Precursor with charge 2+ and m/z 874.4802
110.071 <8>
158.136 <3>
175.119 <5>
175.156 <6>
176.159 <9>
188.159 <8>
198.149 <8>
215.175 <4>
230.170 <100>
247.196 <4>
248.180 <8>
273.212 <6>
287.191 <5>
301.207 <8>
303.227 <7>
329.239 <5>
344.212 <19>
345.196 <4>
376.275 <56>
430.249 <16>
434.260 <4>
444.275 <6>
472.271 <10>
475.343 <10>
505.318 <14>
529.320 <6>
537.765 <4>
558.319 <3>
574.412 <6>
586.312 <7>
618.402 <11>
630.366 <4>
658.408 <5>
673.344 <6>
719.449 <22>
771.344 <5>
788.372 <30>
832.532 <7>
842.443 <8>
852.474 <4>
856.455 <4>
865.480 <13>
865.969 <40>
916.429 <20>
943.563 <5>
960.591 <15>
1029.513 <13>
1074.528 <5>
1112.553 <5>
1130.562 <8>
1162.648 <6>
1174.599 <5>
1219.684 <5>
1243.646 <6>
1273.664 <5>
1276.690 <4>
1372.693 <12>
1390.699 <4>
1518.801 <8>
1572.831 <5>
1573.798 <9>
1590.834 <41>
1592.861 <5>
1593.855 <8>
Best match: (+229.16)-NQNSDQITLEK(+229.16)
Confidence in the match: 99%
Alternatives: n/a
Molecular formula: C68[13C]8H128N18[15N]2O26 | Calculated mass: 1746.9518 Da | Precursor mass error: -3.4 ppm | Explained intensity: 62% | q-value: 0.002 | Species: Plasmodium falciparum
What each peak is:
y_1 +K(+229.16): 376.275
y_2 +E: 505.318
y_3 +L: 618.402
y_4 +T: 719.449
y_5 +I: 832.532
y_6 +Q: 960.591
y_8 +SD: 1162.648
y_9 +N: 1276.690
b_1 +(+229.16)-N: 344.212
b_2 +Q: 472.271
b_3 +N: 586.312
b_4 +S: 673.344
b_5 +D: 788.372
b_6 +Q: 916.429
b_7 +I: 1029.513
b_8 +T: 1130.562
b_9 +L: 1243.646
b_10 +E: 1372.693
y_6-NH3: 943.563
b_5-NH3: 771.344
b_8-H2O: 1112.553
a_2: 444.275
a_3: 558.319
parent-H2O++: 865.480
parent-NH3++: 865.969
whole tag: 230.170

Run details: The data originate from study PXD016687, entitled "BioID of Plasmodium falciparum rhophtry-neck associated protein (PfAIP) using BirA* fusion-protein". Organism of origin: Plasmodium falciparum. Sample conditions: material: schizont-infected erythrocytes; genotype: PfAIP-2xFKBP-GFP with mCherry-FRB-BirA* ligase; extract: streptavidin enrichment of biotinylated proteins; method: TMT labelling, nanoLC-MS/MS Q Exactive Plus, positive DDA; mixed samples: rapalog-treated and untreated. enzyme=trypsin.